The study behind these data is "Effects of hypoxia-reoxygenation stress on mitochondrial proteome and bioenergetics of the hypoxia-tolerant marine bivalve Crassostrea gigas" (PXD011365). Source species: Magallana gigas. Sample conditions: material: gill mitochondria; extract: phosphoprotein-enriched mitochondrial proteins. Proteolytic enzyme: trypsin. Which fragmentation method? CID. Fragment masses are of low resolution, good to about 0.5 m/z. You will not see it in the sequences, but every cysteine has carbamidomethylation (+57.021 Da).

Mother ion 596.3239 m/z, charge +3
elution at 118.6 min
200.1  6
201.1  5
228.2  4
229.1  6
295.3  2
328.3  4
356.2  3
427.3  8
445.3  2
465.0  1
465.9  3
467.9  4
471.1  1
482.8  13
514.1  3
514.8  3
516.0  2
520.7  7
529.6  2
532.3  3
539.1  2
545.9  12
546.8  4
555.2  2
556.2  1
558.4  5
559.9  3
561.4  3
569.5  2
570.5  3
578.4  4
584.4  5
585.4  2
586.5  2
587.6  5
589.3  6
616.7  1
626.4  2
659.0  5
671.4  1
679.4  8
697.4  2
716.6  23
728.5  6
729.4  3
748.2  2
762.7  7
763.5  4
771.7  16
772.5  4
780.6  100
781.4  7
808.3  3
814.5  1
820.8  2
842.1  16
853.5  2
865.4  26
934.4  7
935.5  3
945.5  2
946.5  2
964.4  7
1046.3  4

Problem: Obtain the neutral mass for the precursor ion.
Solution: First m/z − 1.00728, then × 3: 1785.950 Da.

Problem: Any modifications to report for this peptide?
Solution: Yes. Reportable: oxidation on M13.

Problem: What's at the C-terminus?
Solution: It is arginine (R).

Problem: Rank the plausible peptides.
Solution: NIQDLLRPTFPGM[+15.9949]LR (prob. 98%)

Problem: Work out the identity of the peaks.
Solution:
| m/z | ion |
|---|---|
| 780.6 | y13^2 |
| 716.6 | y12^2 |
| 771.7 | y13-18^2 |
| 545.9 | y9^2 |
| 427.3 | b7^2 |
| 679.4 | b6-18 |
| 934.4 | y8 |
| 589.3 | y5 |
| 200.1 | a2 |
| 584.4 | b5 |
| 659.0 | y11^2 |
| 328.3 | a3 |
| 467.9 | y8^2 |
| 228.2 | b2 |
| 356.2 | b3 |
| 935.5 | y8+i |
| 853.5 | b7 |
| 585.4 | b5+i |

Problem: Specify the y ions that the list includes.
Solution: y5, y8, y9, y11, y12 and y13.

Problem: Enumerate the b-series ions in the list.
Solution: b2, b3, b5 and b7.